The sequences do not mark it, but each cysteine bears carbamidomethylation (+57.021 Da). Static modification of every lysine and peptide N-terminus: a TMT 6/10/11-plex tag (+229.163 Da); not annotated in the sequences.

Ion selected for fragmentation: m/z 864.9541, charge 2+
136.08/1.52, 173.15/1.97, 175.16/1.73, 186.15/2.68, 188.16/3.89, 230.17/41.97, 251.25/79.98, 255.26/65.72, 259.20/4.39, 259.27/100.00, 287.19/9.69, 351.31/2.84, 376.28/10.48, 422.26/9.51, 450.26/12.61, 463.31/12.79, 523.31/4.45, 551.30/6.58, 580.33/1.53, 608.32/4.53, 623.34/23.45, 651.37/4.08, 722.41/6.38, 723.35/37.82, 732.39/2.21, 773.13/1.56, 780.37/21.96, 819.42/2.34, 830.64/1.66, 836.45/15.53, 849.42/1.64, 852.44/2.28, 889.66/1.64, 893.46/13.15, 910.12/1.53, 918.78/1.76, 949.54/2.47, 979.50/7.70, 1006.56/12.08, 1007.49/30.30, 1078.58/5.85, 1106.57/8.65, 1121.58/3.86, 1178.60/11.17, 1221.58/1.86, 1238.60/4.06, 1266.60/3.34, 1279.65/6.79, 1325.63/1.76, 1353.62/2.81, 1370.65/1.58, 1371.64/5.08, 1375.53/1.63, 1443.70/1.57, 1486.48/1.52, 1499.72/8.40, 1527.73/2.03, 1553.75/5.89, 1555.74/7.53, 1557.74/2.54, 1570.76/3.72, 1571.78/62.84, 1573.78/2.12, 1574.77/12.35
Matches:
1. GYTGDGINVCSK [0.99]
Chemical formula: C68[13C]8H123N17[15N]2O24S; Calculated monoisotopic mass: 1727.8918 Da; Error: +1.1 ppm; Share of listed intensity explained: 46%; Bonds covered: 11 of 11; Neutral mass: 1727.894 Da
Fragment annotation: {"imm Y": 136.08, "cleaved tag": 230.17, "a1": 259.20, "b1": 287.19, "y1": 376.28, "a2": 422.26, "b2": 450.26, "y2": 463.31, "a3": 523.31, "b3": 551.30, "a4": 580.33, "b4": 608.32, "y3": 623.34, "y4": 722.41, "b5": 723.35, "b6": 780.37, "y5-NH3": 819.42, "y5": 836.45, "b7": 893.46, "y6": 949.54, "a8": 979.50, "y7": 1006.56, "b8": 1007.49, "a9": 1078.58, "b9": 1106.57, "y8": 1121.58, "y9": 1178.60, "a10": 1238.60, "b10": 1266.60, "y10": 1279.65, "a11": 1325.63, "b11": 1353.62}

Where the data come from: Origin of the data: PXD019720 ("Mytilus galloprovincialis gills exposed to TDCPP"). This one is from Mytilus galloprovincialis. Conditions of this sample: run type: fraction series; material: gills; mixed conditions: control, solvent control (acetone) and TDCPP 10 µg/L at 7 and 28 days; extract: high pH reversed-phase peptide fraction; fraction: fraction 4. Proteins were cut into peptides with trypsin. The peptides were measured on LTQ Orbitrap Elite.